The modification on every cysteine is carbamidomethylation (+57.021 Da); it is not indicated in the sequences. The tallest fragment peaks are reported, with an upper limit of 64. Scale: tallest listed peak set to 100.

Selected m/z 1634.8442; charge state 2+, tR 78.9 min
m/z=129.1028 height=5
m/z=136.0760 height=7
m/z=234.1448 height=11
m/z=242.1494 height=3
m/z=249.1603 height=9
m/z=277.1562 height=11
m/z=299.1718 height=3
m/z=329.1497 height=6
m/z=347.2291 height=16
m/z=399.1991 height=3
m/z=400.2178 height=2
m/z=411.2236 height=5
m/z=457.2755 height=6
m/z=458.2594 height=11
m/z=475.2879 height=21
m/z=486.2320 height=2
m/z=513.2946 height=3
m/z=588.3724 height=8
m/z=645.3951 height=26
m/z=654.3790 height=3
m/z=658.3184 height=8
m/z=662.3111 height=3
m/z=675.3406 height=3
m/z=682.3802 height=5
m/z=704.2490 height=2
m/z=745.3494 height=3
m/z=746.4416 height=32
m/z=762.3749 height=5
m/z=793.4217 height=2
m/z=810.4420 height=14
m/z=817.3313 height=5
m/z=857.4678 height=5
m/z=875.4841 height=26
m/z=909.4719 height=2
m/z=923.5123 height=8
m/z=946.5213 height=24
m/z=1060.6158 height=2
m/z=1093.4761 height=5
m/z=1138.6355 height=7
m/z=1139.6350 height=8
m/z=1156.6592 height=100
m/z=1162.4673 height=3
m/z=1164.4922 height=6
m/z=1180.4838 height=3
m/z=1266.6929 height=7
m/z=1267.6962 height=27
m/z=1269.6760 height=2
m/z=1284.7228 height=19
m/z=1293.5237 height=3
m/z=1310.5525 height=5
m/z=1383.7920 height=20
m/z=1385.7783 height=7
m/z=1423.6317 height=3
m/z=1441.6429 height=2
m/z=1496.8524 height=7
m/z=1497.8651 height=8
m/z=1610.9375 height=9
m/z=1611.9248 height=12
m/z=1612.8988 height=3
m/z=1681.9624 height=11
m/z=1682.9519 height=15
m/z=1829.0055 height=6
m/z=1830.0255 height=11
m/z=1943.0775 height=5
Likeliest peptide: YLLGNNSSEDSFLFANIVQPLAETGLQLSK
P(correct): 99%
Formula: C147H230N36O48 | Backbone bonds with an ion: 19 of 29 | Source protein: Acyl-CoA dehydrogenase family member 11 (ACAD11, Q709F0) | Protein positions: 327-356 | Protein's organism: Homo sapiens | Stretches of unproven order: Y1-L2, L3-N6, S8-D10, S11-L13, P20-L21, S29-K30
Explained peaks:
m/z 1156.6592: y11+
m/z 746.4416: y7+
m/z 1267.6962: y12-NH3+
m/z 645.3951: y6+
m/z 875.4841: y8+
m/z 946.5213: y9+
m/z 475.2879: y4+
m/z 1383.7920: y13+
m/z 1284.7228: y12+
m/z 347.2291: y3+
m/z 1682.9519: y16+ iso1
m/z 458.2594: y4-NH3+
m/z 277.1562: b2+
m/z 1681.9624: y16+
m/z 234.1448: y2+
m/z 1610.9375: y15+
m/z 249.1603: a2+
m/z 1139.6350: y11-NH3+
m/z 588.3724: y5+
m/z 1497.8651: y14+ iso1
m/z 658.3184: b6-NH3+
m/z 1138.6355: y11-H2O+
m/z 1266.6929: y12-H2O+
m/z 136.0760: imm(Y)
m/z 1496.8524: y14+
m/z 457.2755: y4-H2O+
m/z 1829.0055: y17+
m/z 1093.4761: b10+
m/z 857.4678: y8-H2O+
m/z 762.3749: b7+
m/z 1310.5525: b12-NH3+
m/z 129.1028: y1-H2O+
m/z 411.2236: internal PLAE
m/z 299.1718: internal ANI
m/z 745.3494: b7-NH3+
m/z 242.1494: internal LQ
m/z 1423.6317: b13-NH3+
m/z 675.3406: b6+
m/z 399.1991: internal LGNN
m/z 400.2178: internal TGLQ

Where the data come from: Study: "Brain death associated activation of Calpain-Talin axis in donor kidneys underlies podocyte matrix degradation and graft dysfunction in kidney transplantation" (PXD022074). The sample analysed here came from Homo sapiens. Conditions of this sample: run type: fraction series; material: kidney cortex biopsy, pooled; fraction: gel slice 09. The digest was prepared with trypsin. These spectra were measured on Q Exactive HF.